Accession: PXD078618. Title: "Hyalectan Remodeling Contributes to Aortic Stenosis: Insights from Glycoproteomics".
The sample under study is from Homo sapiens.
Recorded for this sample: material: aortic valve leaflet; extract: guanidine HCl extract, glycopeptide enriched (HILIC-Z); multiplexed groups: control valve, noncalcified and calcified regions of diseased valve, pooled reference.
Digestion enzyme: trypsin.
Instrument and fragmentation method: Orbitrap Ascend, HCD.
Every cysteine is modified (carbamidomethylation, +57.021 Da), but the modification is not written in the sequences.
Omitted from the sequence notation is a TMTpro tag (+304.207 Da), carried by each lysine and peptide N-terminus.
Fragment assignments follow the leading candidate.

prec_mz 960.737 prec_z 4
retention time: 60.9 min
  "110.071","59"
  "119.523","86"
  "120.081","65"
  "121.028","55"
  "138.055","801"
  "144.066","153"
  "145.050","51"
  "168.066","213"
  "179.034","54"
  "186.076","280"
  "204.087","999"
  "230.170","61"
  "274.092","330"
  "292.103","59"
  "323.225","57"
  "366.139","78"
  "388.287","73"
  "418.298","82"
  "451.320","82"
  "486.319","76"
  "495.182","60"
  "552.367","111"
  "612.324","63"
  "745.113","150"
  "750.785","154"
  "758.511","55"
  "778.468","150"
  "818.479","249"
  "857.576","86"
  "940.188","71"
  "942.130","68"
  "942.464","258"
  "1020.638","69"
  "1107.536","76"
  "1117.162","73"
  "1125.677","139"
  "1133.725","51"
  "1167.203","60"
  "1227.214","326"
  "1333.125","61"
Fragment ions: {"HexNAc": 204.087, "HexNAc fragment": 138.055, "NeuAc-H2O": 274.092, "Y1²⁺": 1227.214, "HexNAc-H2O": 186.076, "Y1³⁺": 818.479, "HexNAc-2H2O": 168.066, "Y0³⁺": 750.785, "HexNAc fragment": 144.066, "Y0²⁺": 1125.677, "y2": 552.367, "b5": 857.576, "y1": 451.320, "b1": 418.298, "HexHexNAc": 366.139, "Y3³⁺": 940.188, "b6": 1020.638, "NeuAc": 292.103, "imm H": 110.071, "b4": 758.511, "b7": 1133.725}
Candidate peptides:
- LLQVVYLHSNN(HexNAc4Hex3NeuAc1)ITK, fairly high
PTMs: an N-glycan of composition HexNAc4Hex3NeuAc1 on N11
Molecular formula: C152[13C]14H273N27[15N]4O70
Theoretical neutral mass: 3838.9107 Da
Intensity explained: 74%
Bond coverage: 7 of 13
Residues the ladder does not order: L2-V4, H8-I12